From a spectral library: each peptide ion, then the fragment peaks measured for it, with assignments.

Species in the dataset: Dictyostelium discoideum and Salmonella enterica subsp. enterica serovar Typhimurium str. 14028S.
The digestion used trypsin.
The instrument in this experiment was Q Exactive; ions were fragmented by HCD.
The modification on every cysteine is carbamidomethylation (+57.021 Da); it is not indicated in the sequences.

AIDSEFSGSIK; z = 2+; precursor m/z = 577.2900
101.071	3	?
107.719	2	?
110.071	4	?
120.080	16	immonium F
129.102	15	y1-18
130.086	5	y1-17
136.075	10	?
143.117	3	?
145.096	2	?
147.112	11	y1
157.133	100	a2
158.092	2	?
167.092	13	?
173.092	2	?
175.118	19	?
177.102	4	?
185.128	25	b2
201.123	3	int. SI
203.065	4	int. DS
205.096	2	?
211.143	5	?
229.117	6	int. ID
233.091	5	?
249.121	5	int. EF-28
251.149	3	?
254.148	5	?
257.160	6	?
260.196	4	y2
277.117	4	int. EF
280.176	10	?
282.144	4	b3-18
283.143	2	?
294.180	7	?
300.154	7	b3
304.128	19	?
308.170	19	?
314.098	5	int. DSE-18
332.109	3	int. DSE
341.144	3	?
347.228	4	y3
355.069	5	?
365.180	5	?
387.185	7	b4
403.197	3	?
404.249	5	y4
436.217	4	?
491.281	11	y5
504.316	10	?
515.277	2	?
559.294	3	?
620.340	2	y6-18
638.349	19	y6
648.306	4	?
674.241	2	?
692.252	3	?
699.373	2	?
710.261	3	?
763.360	2	?
767.390	7	y7
844.450	3	?
845.458	7	?
854.420	17	y8
951.438	9	y9-18
969.448	59	y9
P(correct): 99%

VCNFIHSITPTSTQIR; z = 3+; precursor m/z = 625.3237
101.071	18	immonium Q
110.071	41	immonium H
116.070	13	?
117.102	24	?
120.080	79	immonium F
127.086	13	?
129.101	34	?
130.085	15	?
133.042	13	immonium C(cam)
136.075	55	?
141.101	13	?
143.117	35	?
147.112	23	?
159.091	14	?
169.096	16	?
171.112	19	?
175.118	33	y1
178.052	16	?
185.091	18	?
185.163	16	?
187.143	56	?
193.096	21	?
199.106	15	?
201.122	20	?
215.137	16	?
221.127	13	?
225.096	13	?
226.116	14	?
231.112	13	?
232.110	13	a2
243.078	14	?
258.143	22	?
260.105	26	b2
350.169	36	?
401.723	34	y7(2+)
429.698	19	b7(2+)
465.277	14	?
479.761	25	?
493.272	17	?
594.322	19	?
604.340	34	y5
620.320	19	?
620.830	17	y11(2+)
660.324	16	?
705.385	27	y6
723.367	13	?
724.419	20	?
741.386	17	?
759.408	26	?
790.425	26	?
801.113	17	?
802.436	100	y7
812.426	43	?
813.414	16	?
829.395	20	?
861.451	13	?
872.467	13	?
887.936	14	y15(2+)
903.480	39	y8
913.431	18	?
958.502	14	?
1001.508	15	?
1103.593	28	y10
1240.635	17	?
P(correct): 99%

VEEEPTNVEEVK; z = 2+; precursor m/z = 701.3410
101.715	3	?
101.721	4	?
102.055	13	immonium E
104.394	1	?
119.049	2	?
125.149	1	?
129.102	9	y1-18
129.437	2	?
130.086	7	y1-17
136.076	3	?
147.112	9	y1
178.053	9	?
192.102	2	?
195.075	3	?
201.123	70	a2
213.087	4	?
225.377	2	?
229.118	78	b2
231.097	9	int. EE-28
241.082	17	int. EE-18
246.180	9	y2
259.092	25	int. EE
260.042	1	?
312.151	1	?
313.151	7	int. PTN
352.113	2	?
357.214	3	y3-18
358.160	26	b3
370.125	3	int. EEE-18
375.222	3	y3
388.135	3	int. EEE
412.218	8	int. PTNV
458.241	39	y8(2+)
459.208	2	a4
486.257	2	y4-18
487.203	7	b4
504.266	14	y4
523.251	3	?
541.261	7	int. PTNVE
603.332	8	y5
652.287	3	?
670.300	10	int. PTNVEE
717.374	9	y6
760.378	2	?
769.367	7	?
818.417	7	y7
829.412	2	?
832.817	2	?
898.431	2	?
915.289	2	?
915.477	100	y8
1026.494	7	y9-18
1027.474	2	?
1044.510	16	y9
1137.554	2	?
1155.533	8	y10-18
1173.554	24	y10
1284.578	2	y11-18
1397.693	2	?
P(correct): 99%

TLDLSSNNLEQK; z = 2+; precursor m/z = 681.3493
101.071	3	immonium Q
110.071	3	?
120.080	2	?
127.087	2	?
129.066	3	?
129.102	13	y1-18
130.087	4	y1-17
136.075	5	?
143.117	9	?
147.112	11	y1
160.042	4	?
173.128	4	int. LS-28
175.118	4	?
178.052	3	?
187.144	100	a2
194.924	2	?
199.071	2	?
200.139	2	?
201.123	18	int. LS
204.133	2	?
210.024	5	?
215.138	32	b2
225.042	3	?
229.117	10	int. LD
239.093	3	?
257.160	3	y2-18
258.145	5	y2-17
275.170	3	y2
293.062	3	?
323.070	5	?
330.165	37	b3
335.010	2	?
349.207	3	?
386.203	4	y3-18
404.212	4	y3
447.199	2	?
628.314	3	?
636.347	4	?
641.837	3	?
654.355	4	?
672.320	2	?
734.371	3	?
743.365	4	?
745.375	3	y6
799.407	3	?
832.408	13	y7
854.465	3	?
856.399	2	?
903.983	2	?
919.442	34	y8
928.455	3	?
1032.525	4	y9
1033.514	3	?
1130.524	3	y10-17
1144.508	3	?
1147.556	30	y10
1179.471	2	?
P(correct): 99%

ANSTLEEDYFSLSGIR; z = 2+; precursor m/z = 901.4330
106.485	7	?
120.080	14	immonium F
125.024	7	?
129.102	14	?
136.075	12	immonium Y
154.576	8	?
175.118	12	y1
186.087	38	b2
215.138	14	int. TL
243.133	11	int. LE
296.536	8	?
320.131	10	?
338.144	29	?
341.572	8	?
356.154	34	b4-18
371.350	8	?
393.513	8	?
432.254	18	y4
441.241	9	?
545.338	11	y5
632.369	43	y6
779.429	46	y7
942.495	59	y8
1057.524	59	y9
1169.613	9	?
1186.573	72	y10
1187.561	17	?
1297.586	9	y11-18
1315.609	100	y11
1320.055	10	?
1428.663	48	?
1516.743	9	?
1750.064	9	?
P(correct): 99%